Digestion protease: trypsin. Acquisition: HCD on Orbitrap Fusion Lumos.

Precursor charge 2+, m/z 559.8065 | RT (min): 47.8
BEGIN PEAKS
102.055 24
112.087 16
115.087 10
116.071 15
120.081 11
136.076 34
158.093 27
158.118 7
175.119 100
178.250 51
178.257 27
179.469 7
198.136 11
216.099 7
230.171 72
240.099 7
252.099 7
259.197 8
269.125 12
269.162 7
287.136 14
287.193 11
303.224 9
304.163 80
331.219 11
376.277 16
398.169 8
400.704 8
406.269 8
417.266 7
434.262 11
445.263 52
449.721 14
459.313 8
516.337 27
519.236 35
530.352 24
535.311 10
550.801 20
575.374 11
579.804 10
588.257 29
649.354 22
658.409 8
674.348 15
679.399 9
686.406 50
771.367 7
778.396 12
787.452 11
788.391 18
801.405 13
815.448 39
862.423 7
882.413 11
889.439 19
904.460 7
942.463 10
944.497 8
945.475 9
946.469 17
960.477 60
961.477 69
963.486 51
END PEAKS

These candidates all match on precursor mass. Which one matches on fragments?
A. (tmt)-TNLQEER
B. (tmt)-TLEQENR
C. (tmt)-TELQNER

Option A: (tmt)-TNLQEER. Count the b and y ions that match: 9 for A, 4 for B and 6 for C.

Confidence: probable, 90%
Peak labels:
- imm(E), 102.06
- imm(R-NH3), 112.09
- y1-NH3, 158.09
- y1, 175.12
- whole tag, 230.17
- y2-NH3, 287.14
- a1, 303.22
- y2, 304.16
- b1, 331.22
- a2, 417.27
- b2, 445.26
- a3, 530.35
- parent-H2O(2+), 550.80
- a4, 658.41
- y5, 674.35
- b4, 686.41
- y6-NH3, 771.37
- a5, 787.45
- y6, 788.39
- b5, 815.45
- b6, 944.50